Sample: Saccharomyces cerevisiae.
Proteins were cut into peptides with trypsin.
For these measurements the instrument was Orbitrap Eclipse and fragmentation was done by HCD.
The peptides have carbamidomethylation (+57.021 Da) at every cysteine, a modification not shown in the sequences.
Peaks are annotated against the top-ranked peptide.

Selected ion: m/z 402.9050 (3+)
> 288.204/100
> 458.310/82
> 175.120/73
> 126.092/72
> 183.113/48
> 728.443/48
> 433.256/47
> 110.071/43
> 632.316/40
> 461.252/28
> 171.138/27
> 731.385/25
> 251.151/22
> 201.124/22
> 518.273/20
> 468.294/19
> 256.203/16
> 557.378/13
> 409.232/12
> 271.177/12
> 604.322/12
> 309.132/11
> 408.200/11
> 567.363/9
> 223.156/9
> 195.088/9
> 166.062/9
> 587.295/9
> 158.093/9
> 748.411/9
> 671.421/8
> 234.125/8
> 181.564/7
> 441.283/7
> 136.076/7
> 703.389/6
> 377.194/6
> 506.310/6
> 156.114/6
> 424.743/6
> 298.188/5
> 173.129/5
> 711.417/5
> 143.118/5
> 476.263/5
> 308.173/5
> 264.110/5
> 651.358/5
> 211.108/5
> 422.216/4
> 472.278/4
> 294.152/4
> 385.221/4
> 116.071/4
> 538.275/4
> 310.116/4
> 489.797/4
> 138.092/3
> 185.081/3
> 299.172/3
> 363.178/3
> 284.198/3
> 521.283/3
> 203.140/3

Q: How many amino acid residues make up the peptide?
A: Number of residues: 10.

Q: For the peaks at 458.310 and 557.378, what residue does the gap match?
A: The difference is 99.068, which corresponds to valine (V), residue mass 99.068.

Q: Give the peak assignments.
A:
y1 +R	175.120
y2 +I	288.204
y3 +K[+42.0106]	458.310
y4 +V	557.378
y5 +N	671.421
y6 +G	728.443
y7++ +H	433.256
y8++ +L	489.797
y1-NH3	158.093
y2-NH3	271.177
y3-NH3	441.283
y6-NH3	711.417
y7-NH3++	424.743
b2-H2O	211.108
b4-H2O	461.252
b5-H2O	518.273
b6-H2O	632.316
b7-H2O	731.385
a2	201.124
int. HG	195.088
int. LH-CO	223.156
int. LH	251.151
int. K[+42.0106]I-CO	256.203
int. K[+42.0106]I	284.198
int. LHG	308.173
int. HGN	309.132
int. HGNV	408.200
int. LHGN	422.216
imm(H)	110.071
imm(K(ac)-NH3)	126.092
imm(K(ac))	143.118

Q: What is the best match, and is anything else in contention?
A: EVLHGNVK[+42.0106]IR (prob. 99%)

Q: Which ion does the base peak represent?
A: m/z 288.204 is assigned as y2, that is, the last 2 residues (IR), charge 1+.